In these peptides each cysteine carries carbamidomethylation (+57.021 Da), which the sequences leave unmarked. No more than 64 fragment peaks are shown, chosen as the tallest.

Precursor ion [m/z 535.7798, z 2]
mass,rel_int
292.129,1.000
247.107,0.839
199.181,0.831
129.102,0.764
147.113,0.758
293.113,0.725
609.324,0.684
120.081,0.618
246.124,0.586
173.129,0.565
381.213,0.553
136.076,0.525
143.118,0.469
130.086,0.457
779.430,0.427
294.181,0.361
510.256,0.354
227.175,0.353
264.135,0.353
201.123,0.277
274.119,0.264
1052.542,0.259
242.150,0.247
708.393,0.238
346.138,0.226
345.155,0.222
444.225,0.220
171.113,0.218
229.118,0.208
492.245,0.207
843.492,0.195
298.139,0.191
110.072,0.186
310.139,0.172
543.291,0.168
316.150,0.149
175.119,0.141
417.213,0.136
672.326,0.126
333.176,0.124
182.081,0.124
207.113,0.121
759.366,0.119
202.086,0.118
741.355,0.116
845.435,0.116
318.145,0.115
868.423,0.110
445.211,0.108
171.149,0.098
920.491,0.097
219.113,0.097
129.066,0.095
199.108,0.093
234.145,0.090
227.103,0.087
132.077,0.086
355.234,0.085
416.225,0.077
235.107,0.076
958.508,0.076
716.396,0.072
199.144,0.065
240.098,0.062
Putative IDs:
1. QYAVVESFK (0.99)
PTMs: none
Theoretical neutral mass: 1069.5444 Da
Precursor mass error: +0.6 ppm
Cleavages seen: 7 of 8
From protein: alpha-1,2-Mannosidase (LOC118263656, A0A9R0E6P9)
Protein positions: 173-181
Protein's organism: Spodoptera frugiperda
Observed mass: 1069.545 Da
What each peak is:
mz,ion
120.081,imm(F)
129.102,y1-H2O
130.086,y1-NH3
136.076,imm(Y)
143.118,internal AV-CO
147.113,y1
171.113,internal AV
171.149,internal VV-CO
199.144,internal VV
201.123,internal VE-CO
207.113,internal YA-CO
229.118,internal VE
235.107,internal YA
264.135,a2
274.119,b2-H2O
292.129,b2
294.181,y2
298.139,internal VES-H2O
316.150,internal VES
345.155,b3-H2O
346.138,b3-NH3
381.213,y3
444.225,b4-H2O
445.211,b4-NH3
492.245,y4-H2O
510.256,y4
543.291,b5-H2O
609.324,y5
708.393,y6
759.366,b7-H2O
779.430,y7

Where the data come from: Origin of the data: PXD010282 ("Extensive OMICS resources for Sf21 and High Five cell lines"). Species listed for the study: Spodoptera frugiperda and Trichoplusia ni. Recorded for this sample: strain: Sf21; material: cells; extract: tryptic peptides, high pH reversed-phase prefractionated; method: MaxQuant Andromeda peak list, HCD FTMS. The protease used was trypsin. Fragments with a clear isotope pattern were recalculated as singly charged ions.